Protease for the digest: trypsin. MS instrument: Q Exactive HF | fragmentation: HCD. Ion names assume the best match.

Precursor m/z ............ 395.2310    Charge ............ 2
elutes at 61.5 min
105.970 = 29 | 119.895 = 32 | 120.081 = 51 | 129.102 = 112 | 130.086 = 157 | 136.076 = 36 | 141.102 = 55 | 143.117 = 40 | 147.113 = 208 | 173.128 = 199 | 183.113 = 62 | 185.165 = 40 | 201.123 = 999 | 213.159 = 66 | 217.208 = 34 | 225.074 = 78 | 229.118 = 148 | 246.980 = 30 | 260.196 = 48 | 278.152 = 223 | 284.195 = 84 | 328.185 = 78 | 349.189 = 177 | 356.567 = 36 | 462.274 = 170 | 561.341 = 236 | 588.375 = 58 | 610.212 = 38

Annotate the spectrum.
129.102: y1-H2O, 130.086: y1-NH3, 147.113: y1, 185.165: int. LV-CO, 201.123: a2, 213.159: int. LV, 229.118: b2, 278.152: y2, 284.195: int. VIA, 328.185: b3, 349.189: y3, 462.274: y4, 561.341: y5

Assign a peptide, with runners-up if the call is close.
{"DLVIAMK": 0.99}

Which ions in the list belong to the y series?
y1, y2, y3, y4 and y5.

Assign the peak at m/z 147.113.
The ion y1 gives the peak at m/z 147.113; it corresponds to the last residue (K), charge 1+.

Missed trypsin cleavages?
None present.

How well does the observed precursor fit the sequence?
The m/z calculates to 395.2306, so the error is +1.1 ppm.